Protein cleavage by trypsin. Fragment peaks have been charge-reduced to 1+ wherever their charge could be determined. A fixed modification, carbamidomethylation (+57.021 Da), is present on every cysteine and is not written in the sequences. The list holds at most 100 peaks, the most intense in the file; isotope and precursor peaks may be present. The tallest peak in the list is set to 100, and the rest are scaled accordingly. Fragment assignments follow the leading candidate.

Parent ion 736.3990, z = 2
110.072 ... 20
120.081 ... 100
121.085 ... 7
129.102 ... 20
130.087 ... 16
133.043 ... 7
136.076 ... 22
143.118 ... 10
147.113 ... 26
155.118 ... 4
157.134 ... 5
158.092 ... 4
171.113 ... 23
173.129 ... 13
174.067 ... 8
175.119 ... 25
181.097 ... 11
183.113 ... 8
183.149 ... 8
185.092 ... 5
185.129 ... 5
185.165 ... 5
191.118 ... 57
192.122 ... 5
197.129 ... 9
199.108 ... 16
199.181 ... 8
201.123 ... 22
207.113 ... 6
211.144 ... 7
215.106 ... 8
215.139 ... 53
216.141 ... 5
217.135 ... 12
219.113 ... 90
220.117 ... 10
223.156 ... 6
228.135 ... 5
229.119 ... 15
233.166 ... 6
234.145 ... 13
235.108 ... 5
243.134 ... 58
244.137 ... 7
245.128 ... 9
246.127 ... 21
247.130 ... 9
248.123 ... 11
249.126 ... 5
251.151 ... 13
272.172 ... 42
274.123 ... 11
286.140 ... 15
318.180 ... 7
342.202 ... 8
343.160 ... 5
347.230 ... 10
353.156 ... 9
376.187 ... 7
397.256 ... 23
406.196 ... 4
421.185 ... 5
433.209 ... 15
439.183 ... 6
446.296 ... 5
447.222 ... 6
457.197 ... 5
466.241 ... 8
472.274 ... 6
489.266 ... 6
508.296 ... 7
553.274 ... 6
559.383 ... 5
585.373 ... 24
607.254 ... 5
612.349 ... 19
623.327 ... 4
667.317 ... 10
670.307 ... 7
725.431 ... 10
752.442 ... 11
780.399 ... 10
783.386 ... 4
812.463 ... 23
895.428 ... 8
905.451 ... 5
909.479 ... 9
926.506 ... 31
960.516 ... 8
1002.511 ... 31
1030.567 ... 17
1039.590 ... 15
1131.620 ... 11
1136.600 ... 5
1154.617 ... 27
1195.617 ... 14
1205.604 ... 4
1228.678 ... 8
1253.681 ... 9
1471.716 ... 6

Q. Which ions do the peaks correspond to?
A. 110.072 (immonium H); 120.081 (immonium F); 121.085 (immonium F iso1); 129.102 (y_1-H2O+); 130.087 (y_1-NH3+); 147.113 (y_1+); 191.118 (a_2+); 192.122 (a_2+ iso1); 219.113 (b_2+); 220.117 (b_2+ iso1); 286.140 (internal-AVD); 318.180 (b_3+); 343.160 (internal-DLN); 353.156 (internal-SQH); 397.256 (y_3+); 433.209 (b_4+); 466.241 (internal-LSQH); 612.349 (y_5+); 725.431 (y_6+); 812.463 (y_7+); 909.479 (y_8-NH3+); 926.506 (y_8+); 1039.590 (y_9+); 1136.600 (y_10-H2O+); 1154.617 (y_10+); 1253.681 (y_11+)

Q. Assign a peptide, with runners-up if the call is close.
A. FAVDLNSLSQHIK
Reliability: secure